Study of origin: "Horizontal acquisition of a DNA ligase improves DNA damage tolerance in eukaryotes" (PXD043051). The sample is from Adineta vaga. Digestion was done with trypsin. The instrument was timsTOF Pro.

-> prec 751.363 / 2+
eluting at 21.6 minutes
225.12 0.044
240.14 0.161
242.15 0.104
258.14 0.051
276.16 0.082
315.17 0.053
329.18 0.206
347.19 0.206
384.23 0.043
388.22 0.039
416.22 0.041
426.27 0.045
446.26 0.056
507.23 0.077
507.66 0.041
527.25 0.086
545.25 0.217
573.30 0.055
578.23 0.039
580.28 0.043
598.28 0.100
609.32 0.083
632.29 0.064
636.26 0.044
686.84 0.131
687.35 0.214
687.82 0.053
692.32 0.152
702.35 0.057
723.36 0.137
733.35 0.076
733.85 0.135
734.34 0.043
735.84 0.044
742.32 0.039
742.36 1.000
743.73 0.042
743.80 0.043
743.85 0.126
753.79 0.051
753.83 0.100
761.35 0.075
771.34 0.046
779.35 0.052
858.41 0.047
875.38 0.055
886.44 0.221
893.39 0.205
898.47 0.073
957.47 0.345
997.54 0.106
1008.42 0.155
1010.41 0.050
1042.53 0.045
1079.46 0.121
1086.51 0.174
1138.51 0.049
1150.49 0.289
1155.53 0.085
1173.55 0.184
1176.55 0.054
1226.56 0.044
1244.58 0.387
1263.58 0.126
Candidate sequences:
  EKASEAYNYVAEK - 0.99
Elemental formula: C66H100N16O24
Explained intensity: 63%
Bonds covered: 11 of 12
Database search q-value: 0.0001
Neutral mass: 1500.711 Da
Order not shown by the fragments: E12-K13
Peak assignments: [(240.14, "b2-H2O"), (258.14, "b2"), (276.16, "y2"), (329.18, "b3"), (347.19, "y3"), (388.22, "a4"), (416.22, "b4"), (446.26, "y4"), (527.25, "b5-H2O"), (545.25, "b5"), (598.28, "b6-H2O"), (609.32, "y5"), (686.84, "y12^2+"), (687.35, "y12^2+ isotope"), (723.36, "y6"), (742.36, "parent-H2O^2+"), (761.35, "b7-H2O"), (779.35, "b7"), (875.38, "b8-H2O"), (886.44, "y7"), (893.39, "b8"), (957.47, "y8"), (1086.51, "y9"), (1138.51, "b10-NH3"), (1155.53, "b10"), (1173.55, "y10"), (1226.56, "b11"), (1244.58, "y11")]